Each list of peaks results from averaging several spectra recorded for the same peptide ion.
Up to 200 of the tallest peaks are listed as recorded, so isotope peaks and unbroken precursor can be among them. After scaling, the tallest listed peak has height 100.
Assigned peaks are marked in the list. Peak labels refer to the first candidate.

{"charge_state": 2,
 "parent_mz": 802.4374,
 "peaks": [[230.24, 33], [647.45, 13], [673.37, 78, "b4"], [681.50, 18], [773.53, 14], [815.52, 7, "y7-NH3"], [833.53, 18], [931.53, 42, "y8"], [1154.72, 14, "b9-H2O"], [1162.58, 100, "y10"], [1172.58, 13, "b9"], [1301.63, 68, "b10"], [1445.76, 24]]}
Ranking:
1. [TMT6plex]-VIAC[Carbamidomethyl]VGETLEQR: 90%
Chemical formula: C65[13C]4H119N18[15N]O22S
Matched intensity: 73%
Taxon: Zea mays
Order not fixed by the main ion series: V1-I2, A3-C4, V5-L9, Q11-R12

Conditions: Sample from Zea mays. Fragmentation by CID. Low-resolution MS/MS; allow 0.5 m/z on fragment masses.